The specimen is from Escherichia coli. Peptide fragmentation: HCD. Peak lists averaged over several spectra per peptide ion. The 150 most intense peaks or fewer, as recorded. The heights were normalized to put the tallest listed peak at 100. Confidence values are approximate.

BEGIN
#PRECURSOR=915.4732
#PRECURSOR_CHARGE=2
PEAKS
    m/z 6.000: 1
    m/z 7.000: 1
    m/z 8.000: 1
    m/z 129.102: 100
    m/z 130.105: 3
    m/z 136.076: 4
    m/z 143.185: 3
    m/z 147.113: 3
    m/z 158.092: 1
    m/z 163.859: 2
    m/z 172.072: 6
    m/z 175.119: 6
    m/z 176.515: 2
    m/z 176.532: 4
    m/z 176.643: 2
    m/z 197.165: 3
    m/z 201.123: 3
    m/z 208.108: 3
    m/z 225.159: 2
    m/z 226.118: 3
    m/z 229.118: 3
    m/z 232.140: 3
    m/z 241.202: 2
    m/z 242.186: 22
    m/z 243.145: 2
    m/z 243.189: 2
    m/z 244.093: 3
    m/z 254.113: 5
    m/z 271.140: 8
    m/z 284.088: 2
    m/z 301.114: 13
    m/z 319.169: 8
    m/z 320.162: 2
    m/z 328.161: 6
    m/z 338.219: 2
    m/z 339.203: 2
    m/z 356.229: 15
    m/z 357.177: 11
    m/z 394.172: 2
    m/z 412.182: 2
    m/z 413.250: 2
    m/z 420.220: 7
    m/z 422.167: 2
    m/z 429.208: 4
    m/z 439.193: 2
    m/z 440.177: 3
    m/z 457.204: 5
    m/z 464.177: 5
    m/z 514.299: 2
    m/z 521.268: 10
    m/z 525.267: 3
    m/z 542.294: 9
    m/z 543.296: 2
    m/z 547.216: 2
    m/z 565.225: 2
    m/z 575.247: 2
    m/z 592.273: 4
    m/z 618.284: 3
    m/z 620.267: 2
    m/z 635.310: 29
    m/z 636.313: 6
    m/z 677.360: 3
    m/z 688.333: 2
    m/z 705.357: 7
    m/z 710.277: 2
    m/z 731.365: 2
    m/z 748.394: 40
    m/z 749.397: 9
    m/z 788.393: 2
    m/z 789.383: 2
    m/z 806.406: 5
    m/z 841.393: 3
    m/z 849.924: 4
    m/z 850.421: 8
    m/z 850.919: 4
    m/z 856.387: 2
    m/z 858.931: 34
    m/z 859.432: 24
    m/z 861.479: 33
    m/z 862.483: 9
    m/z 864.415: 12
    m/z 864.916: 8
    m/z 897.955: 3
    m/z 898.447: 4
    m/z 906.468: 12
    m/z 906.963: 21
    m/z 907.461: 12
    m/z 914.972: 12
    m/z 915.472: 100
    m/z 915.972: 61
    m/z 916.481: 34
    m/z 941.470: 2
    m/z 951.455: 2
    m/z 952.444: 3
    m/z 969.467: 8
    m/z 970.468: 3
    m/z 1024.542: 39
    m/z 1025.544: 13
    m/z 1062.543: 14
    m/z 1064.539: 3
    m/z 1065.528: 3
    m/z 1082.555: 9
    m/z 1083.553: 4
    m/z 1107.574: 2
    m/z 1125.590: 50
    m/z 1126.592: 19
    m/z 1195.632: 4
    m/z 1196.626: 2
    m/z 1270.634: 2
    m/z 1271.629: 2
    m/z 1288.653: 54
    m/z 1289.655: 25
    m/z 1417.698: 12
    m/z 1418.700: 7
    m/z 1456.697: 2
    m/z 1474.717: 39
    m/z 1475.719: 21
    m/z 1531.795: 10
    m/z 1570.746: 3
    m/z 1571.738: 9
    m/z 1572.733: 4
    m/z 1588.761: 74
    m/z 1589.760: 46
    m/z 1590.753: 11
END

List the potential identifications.
IKNGEYTYIINTTSGR - confident

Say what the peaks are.
imm Y at 136.08; y1-NH3 at 158.09; int. NG at 172.07; y1 at 175.12; b2-NH3 at 225.16; y2 at 232.14; b2 at 242.19; int. KN at 243.15; b2 isotope at 243.19; int. NGE at 301.11; y3 at 319.17; b3-H2O at 338.22; b3-NH3 at 339.20; b3 at 356.23; b4 at 413.25; y4 at 420.22; int. KNGE at 429.21; int. NGEY at 464.18; a5 at 514.30; y5 at 521.27; b5-NH3 at 525.27; b5 at 542.29; b5 isotope at 543.30; y6-NH3 at 618.28; y6 at 635.31; y6 isotope at 636.31; a6 at 677.36; b6-NH3 at 688.33; b6 at 705.36; y7-NH3 at 731.37; y7 at 748.39; y7 isotope at 749.40; b7-H2O at 788.39; b7-NH3 at 789.38; b7 at 806.41; y15-H2O^2 at 849.92; y15-NH3^2 at 850.42; y15-NH3^2 isotope at 850.92; y15^2 at 858.93; y15^2 isotope at 859.43; y8 at 861.48; y8 isotope at 862.48; precursor-H2O^2 at 906.47; precursor-NH3^2 at 906.96; precursor-NH3^2 isotope at 907.46; precursor^2 at 915.47; precursor^2 isotope at 915.97; precursor^2 2nd isotope at 916.48; a8 at 941.47; b8-H2O at 951.46; b8-NH3 at 952.44; b8 at 969.47; b8 isotope at 970.47; y9 at 1024.54; y9 isotope at 1025.54; b9-H2O at 1064.54; b9-NH3 at 1065.53; b9 at 1082.56; b9 isotope at 1083.55; y10-H2O at 1107.57; y10 at 1125.59; y10 isotope at 1126.59; b10 at 1195.63; b10 isotope at 1196.63; y11-H2O at 1270.63; y11-H2O isotope at 1271.63; y11 at 1288.65; y11 isotope at 1289.66; y12 at 1417.70; y12 isotope at 1418.70; y13-H2O at 1456.70; y13 at 1474.72; y13 isotope at 1475.72; y14-H2O at 1570.75; y14-NH3 at 1571.74; y14-NH3 isotope at 1572.73; y14 at 1588.76; y14 isotope at 1589.76; y14 2nd isotope at 1590.75

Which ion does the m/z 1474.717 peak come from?
mz=1474.717; ion=y13; description=the last 13 residues (GEYTYIINTTSGR), charge 1+

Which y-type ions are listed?
y1, y2, y3, y4, y5, y6, y7, y8, y9, y10, y11, y12, y13, y14 and y15.

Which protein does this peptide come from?
Carbamoyl phosphate synthase large chain (carB, P00968), residues 1005 to 1020.